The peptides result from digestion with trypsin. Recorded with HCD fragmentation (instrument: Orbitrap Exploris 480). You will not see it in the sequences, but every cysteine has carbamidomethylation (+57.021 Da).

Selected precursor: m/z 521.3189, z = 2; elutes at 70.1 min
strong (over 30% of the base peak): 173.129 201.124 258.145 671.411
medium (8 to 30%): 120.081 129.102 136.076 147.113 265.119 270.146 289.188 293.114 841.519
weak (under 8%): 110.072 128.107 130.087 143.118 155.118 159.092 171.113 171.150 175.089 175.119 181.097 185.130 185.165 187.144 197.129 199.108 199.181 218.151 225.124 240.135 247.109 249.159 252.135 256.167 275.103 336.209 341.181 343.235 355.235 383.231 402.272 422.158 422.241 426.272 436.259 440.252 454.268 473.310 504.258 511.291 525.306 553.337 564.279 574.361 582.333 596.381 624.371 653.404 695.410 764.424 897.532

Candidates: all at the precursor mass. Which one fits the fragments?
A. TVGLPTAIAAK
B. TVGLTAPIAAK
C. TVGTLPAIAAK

TVGLPTAIAAK, listed as A.

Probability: 99%
Marked peaks: 129.102: y1-H2O+; 130.087: y1-NH3+; 143.118: int(GL-CO); 147.113: y1+; 171.113: int(GL); 173.129: a2+; 181.097: int(PT-H2O); 185.130: int(AI); 199.108: int(PT); 201.124: b2+; 218.151: y2+; 240.135: b3-H2O+; 252.135: int(PTA-H2O); 256.167: int(AIA); 258.145: b3+; 270.146: int(PTA); 289.188: y3+; 336.209: y7++; 383.231: int(LPTA); 402.272: y4+; 454.268: int(PTAIA); 473.310: y5+; 525.306: int(PTAIAA); 574.361: y6+; 653.404: y7-H2O+; 671.411: y7+; 841.519: y9+